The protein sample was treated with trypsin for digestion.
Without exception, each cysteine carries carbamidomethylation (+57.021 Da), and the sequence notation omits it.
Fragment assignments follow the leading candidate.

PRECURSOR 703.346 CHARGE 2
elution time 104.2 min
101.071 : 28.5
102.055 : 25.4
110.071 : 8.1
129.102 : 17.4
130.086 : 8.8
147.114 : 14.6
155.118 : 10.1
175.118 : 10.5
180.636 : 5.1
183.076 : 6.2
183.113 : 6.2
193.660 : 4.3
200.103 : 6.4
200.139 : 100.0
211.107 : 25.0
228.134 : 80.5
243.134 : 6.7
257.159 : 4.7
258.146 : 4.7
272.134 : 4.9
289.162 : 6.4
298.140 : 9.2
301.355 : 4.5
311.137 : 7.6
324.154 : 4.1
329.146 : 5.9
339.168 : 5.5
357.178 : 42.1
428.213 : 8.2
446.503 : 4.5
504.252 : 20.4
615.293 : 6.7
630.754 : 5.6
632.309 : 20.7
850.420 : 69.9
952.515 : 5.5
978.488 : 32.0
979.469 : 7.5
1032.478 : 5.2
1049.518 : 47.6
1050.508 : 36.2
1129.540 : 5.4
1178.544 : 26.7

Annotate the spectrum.
y1	175.118
y2	289.162
y4	504.252
y5	632.309
y7	850.420
y8	978.488
y9	1049.518
y10	1178.544
b2	228.134
b3	357.178
b4	428.213
y2-NH3	272.134
y9-NH3	1032.478
b2-NH3	211.107
b3-H2O	339.168
a2	200.139
internal-AQ	200.103
internal-LE	243.134
internal-EAQ-H2O	311.137
internal-EAQ	329.146
imm Q	101.071
imm E	102.055

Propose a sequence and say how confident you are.
NLEAQFAQSQNR
Chance of being right: 99%
Lower-ranked matches: none close

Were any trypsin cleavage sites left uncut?
Zero missed sites.